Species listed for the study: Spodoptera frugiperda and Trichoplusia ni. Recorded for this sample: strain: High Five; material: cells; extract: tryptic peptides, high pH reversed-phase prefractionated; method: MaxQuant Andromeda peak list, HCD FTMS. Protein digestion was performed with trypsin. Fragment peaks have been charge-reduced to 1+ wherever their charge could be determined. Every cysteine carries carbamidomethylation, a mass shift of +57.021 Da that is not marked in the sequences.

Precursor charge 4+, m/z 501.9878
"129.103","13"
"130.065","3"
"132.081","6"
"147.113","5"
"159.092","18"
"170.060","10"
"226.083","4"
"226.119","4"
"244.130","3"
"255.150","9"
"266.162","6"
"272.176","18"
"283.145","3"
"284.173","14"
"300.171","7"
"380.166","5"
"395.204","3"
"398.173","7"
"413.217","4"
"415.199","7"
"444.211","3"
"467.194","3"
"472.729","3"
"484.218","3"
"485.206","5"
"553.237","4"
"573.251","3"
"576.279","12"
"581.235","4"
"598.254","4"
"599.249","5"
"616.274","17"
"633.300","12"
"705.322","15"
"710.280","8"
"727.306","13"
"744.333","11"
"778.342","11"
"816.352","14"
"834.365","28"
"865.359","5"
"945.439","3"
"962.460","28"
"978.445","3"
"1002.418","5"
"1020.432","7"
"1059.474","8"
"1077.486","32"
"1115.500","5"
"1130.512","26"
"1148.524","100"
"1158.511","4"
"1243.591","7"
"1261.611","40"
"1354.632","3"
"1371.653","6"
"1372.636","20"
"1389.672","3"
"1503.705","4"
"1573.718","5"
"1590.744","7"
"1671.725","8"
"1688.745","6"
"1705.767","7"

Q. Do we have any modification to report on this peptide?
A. No reportable modification.

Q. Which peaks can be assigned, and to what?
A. 147.11 y1 +K, 284.17 y2 +H, 413.22 y3 +E, 576.28 y4 +Y, 705.32 y5 +E, 834.37 y6 +E, 962.46 y7 +K, 1077.49 y8 +D, 1148.52 y9 +A, 1261.61 y10 +L, 1389.67 y11 +Q, 1503.71 y12 +N, 1590.74 y13 +S, 1705.77 y14 +D, 300.17 b2 +WL, 415.20 b3 +D, 616.27 b5 +SN, 744.33 b6 +Q, 129.10 y1-H2O, 266.16 y2-H2O, 395.20 y3-H2O, 816.35 y6-H2O, 945.44 y7-NH3, 472.73 y7-H2O²⁺, 1059.47 y8-H2O, 1130.51 y9-H2O, 1243.59 y10-H2O, 1371.65 y11-H2O, 1372.64 y11-NH3, 1573.72 y13-NH3, 1688.75 y14-NH3, 484.22 b4-H2O, 599.25 b5-NH3, 727.31 b6-NH3, 272.18 a2, 244.13 internal DK, 444.21 internal ADKE, 159.09 imm(W)

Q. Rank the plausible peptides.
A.
- WLDSNQLADKEEYEHK: 99%

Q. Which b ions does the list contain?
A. b2, b3, b5 and b6.

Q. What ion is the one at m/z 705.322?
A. That's y5 at m/z 705.322, in other words the last 5 residues (EYEHK), charge 1+.

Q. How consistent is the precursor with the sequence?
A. Expected m/z 501.9879; deviation -0.2 ppm.